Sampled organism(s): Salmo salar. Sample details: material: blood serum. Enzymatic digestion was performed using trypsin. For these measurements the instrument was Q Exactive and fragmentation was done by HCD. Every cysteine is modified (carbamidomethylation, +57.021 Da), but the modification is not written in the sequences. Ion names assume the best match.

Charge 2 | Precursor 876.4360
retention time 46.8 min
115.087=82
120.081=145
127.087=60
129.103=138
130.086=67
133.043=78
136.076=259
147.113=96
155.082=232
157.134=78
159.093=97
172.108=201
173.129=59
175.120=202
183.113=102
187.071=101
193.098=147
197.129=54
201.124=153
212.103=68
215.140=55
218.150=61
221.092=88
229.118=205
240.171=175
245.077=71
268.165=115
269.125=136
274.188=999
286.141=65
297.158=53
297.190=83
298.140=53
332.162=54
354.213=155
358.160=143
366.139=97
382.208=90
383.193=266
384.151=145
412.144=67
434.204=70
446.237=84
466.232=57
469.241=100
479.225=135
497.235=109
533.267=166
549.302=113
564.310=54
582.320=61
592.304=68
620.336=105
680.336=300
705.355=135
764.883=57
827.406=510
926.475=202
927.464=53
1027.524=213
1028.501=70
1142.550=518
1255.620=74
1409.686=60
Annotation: 175.120 [y1], 274.188 [y2], 446.237 [y4], 533.267 [y5], 680.336 [y6], 827.406 [y7], 926.475 [y8], 1027.524 [y9], 1142.550 [y10], 1255.620 [y11], 1409.686 [y13], 705.355 [y13(2+)], 229.118 [b2], 286.141 [b3], 497.235 [b6], 479.225 [b6-H2O], 592.304 [b7-H2O], 201.124 [a2], 469.241 [a6], 127.087 [int GP-CO], 155.082 [int GP], 212.103 [int GGP], 268.165 [int PGI], 269.125 [int GGPG], 383.193 [int PGID], 120.081 [F immonium]
Candidate peptides:
* IDGGPGIDTVFFSGDVR (0.99)
PTMs: none
Elemental formula: C78H118N20O26
Calculated monoisotopic mass: 1750.8526 Da
Explained intensity: 60%
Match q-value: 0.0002
Protein: Uncharacterized protein (LOC106570873, A0ABM3CXL7)
Location: 1504-1520
Organism: Salmo salar
Observed mass: 1750.857 Da
Residues the ladder does not order: I1-D2, P5-G6, G14-D15